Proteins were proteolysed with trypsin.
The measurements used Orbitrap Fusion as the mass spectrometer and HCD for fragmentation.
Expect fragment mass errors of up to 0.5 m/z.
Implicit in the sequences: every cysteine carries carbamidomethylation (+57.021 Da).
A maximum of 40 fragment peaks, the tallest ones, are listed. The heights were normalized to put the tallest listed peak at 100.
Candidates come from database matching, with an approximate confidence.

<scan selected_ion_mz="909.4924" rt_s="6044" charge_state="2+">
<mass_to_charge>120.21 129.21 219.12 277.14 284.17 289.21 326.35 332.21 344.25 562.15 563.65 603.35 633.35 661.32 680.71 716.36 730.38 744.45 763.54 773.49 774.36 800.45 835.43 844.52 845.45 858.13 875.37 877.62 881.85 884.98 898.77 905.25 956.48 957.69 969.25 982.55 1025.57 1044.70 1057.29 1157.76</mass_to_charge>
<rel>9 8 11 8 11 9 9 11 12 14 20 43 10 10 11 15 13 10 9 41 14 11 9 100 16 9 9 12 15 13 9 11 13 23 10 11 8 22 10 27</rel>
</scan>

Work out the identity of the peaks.
289.21 is y3 +GGR, 603.35 is y6 +SQV, 716.36 is y7 +I, 773.49 is y8 +G, 844.52 is y9 +A, 957.69 is y10 +I, 1044.70 is y11 +S, 1157.76 is y12 +L, 800.45 is y16²⁺, 219.12 is b2 +AF, 562.15 is b5 +VED, 661.32 is b6 +V, 956.48 is b9-H2O, 633.35 is a6, 120.21 is Imm-F, 845.45 is y9 M+1

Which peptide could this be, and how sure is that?
AFVEDVLSIAGISQVGGR
Confidence: 99%
Other possibilities: none

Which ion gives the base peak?
m/z 844.52 corresponds to y9, i.e. the last 9 residues (AGISQVGGR), charge 1+.